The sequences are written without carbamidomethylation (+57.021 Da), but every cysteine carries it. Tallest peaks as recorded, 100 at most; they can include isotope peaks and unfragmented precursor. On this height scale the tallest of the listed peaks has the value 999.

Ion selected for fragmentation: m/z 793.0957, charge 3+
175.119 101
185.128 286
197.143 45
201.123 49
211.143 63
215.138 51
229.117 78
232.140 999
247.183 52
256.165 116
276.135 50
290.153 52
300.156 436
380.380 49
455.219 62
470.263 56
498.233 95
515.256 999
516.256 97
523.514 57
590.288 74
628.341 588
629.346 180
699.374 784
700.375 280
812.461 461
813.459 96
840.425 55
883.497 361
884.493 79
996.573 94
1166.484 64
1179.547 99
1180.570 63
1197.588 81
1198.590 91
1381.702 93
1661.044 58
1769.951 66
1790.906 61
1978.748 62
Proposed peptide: ALDLGTFTGYSALALALALPADGR (high)
Elemental formula: C108H173N27O33 | Theoretical neutral mass: 2376.2689 Da | Backbone bonds with an ion: 12 of 23 | Protein match: Catechol O-methyltransferase domain-containing protein 1 (COMTD1, Q86VU5) | Position in protein: 106-129 | Organism: Homo sapiens | Precursor neutral mass: 2376.265 Da | Order not fixed by the main ion series: A1-L2, L4-G5, T6-A12, L13-A14, P20-D22
What each peak is: 175.119: y1, 185.128: b2, 201.123: int. LD-CO, 211.143: int. LP, 229.117: int. LD, 232.140: y2, 256.165: int. ALA, 300.156: b3, 470.263: b5, 498.233: y5-NH3, 515.256: y5, 516.256: y5 isotope, 628.341: y6, 629.346: y6 isotope, 699.374: y7, 700.375: y7 isotope, 812.461: y8, 813.459: y8 isotope, 883.497: y9, 884.493: y9 isotope, 996.573: y10, 1197.588: b12, 1198.590: b12 isotope, 1381.702: b14

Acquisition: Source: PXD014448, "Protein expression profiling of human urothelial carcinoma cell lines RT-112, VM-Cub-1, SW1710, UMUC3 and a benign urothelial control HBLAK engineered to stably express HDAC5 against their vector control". organism=Homo sapiens. Recorded for this sample: strain: VM-CUB-1; material: cultured cells; genotype: empty vector control; health: urothelial carcinoma; medium: DMEM GlutaMAX with 10% fetal calf serum. Proteins were digested with trypsin. Acquisition details: instrument Q Exactive, fragmentation HCD.